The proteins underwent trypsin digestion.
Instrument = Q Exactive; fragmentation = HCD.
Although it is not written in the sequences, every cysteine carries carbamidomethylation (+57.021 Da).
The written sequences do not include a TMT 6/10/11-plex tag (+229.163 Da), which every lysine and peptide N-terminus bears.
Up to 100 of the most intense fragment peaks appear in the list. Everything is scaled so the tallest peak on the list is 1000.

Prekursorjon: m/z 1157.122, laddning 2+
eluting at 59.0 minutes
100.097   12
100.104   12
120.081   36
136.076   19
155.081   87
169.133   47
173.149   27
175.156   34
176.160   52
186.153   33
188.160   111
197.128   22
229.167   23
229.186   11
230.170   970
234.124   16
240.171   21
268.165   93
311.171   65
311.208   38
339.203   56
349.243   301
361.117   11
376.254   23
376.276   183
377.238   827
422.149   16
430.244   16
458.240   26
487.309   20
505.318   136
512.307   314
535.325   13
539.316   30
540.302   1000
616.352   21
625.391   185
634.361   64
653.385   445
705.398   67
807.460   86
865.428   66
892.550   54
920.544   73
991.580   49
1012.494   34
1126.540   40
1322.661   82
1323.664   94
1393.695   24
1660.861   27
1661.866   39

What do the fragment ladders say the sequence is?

For the precursor at m/z 1157.122 in charge state 2+, the neutral mass is 2312.229 Da.

y ions in order from the C-terminus, measured from water plus a proton (19.018):
y1 376.276: +357.258 = K(+229.16)
y2 505.318: +129.042 = E
y3 634.361: +129.043 = E
y4 705.398: +71.037 = A
y5 865.428: +160.030 = C(+57.02)
y6 1012.494: +147.066 = F
y7 1126.540: +114.046 = N
y9 1322.661: +196.121 = a gap that may be P + V (this step gives no order)
y10 1393.695: +71.034 = A
y(n) 1660.861: +267.166 = a gap that this step does not resolve
Interval from the last y ion to the full peptide (MH+): 652.38 = a gap that this step does not resolve

The b-ion series, read from the N-terminus, with a start of 1.007 (one proton):
b1 377.238: +376.231 = F with the terminal +229.16
b2 540.302: +163.064 = Y
b3 653.385: +113.083 = L/I
b5 807.460: +154.075 = a gap that may be G + P (this step gives no order)
b6 920.544: +113.084 = L/I
b7 991.580: +71.036 = A

Together the steps give FYL(154.075 Da)LA(196.121 Da)NFCAEEK, with each open stretch written as its mass. L is written for L/I.

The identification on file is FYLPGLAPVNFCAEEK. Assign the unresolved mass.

154.075 Da is PG, whose residues add up to 154.074.
196.121 Da is PV, whose residues add up to 196.121.
Total: 2312.228 Da calculated, 2312.229 Da from the precursor.

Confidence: 99%
Marked peaks: 376.276 y1+, 505.318 y2+, 634.361 y3+, 705.398 y4+, 865.428 y5+, 1012.494 y6+, 1126.540 y7+, 1322.661 y9+, 1393.695 y10+, 1660.861 y13+, 377.238 b1+, 540.302 b2+, 653.385 b3+, 807.460 b5+, 920.544 b6+, 991.580 b7+, 487.309 y2-H2O+, 616.352 y3-H2O+, 1661.866 b13-H2O+, 349.243 a1+, 512.307 a2+, 625.391 a3+, 892.550 a6+, 155.081 int PG, 169.133 int PV-CO, 197.128 int PV, 268.165 int LPG, 311.171 int PVN, 339.203 int PGLA, 361.117 int CAE, 422.149 int NFC, 458.240 int PVNF, 535.325 int PGLAPV, 120.081 Imm-F, 136.076 Imm-Y, 230.170 cleaved tag, 1323.664 y9+ isotope